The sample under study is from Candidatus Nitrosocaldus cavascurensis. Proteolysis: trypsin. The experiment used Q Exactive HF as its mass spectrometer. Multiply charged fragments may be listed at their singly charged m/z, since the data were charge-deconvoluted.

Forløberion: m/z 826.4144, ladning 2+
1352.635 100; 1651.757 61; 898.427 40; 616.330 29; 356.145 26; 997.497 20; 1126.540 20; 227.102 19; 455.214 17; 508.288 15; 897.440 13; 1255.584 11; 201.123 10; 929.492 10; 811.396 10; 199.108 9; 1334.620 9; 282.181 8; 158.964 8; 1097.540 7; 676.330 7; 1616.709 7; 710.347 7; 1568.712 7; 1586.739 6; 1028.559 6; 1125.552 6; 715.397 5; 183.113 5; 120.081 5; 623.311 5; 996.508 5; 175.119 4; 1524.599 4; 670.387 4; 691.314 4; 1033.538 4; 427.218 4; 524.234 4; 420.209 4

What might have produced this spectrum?
ISVPEEVSTSN[Deamidated]AVYR
Confidence in the match: almost certain, 99%

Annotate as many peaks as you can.
175.119 y1
183.113 b2-H2O
199.108 int(PE-CO)
201.123 b2
227.102 int(PE)
282.181 b3-H2O
356.145 int(PEE)
455.214 int(VPEE)
508.288 y4
623.311 y5
710.347 y6
811.396 y7
898.427 y8
997.497 y9
1126.540 y10
1255.584 y11
1334.620 y12-H2O
1352.635 y12

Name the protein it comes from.
Uncharacterized protein (NCAV_1336, A0A2K5AS89), residues 858 to 872.

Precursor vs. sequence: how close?
Theoretical m/z 826.4123; mass error +2.5 ppm.

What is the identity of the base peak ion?
The peak at m/z 1352.635 comes from y12, that is, the last 12 residues (PEEVSTSNAVYR), charge 1+.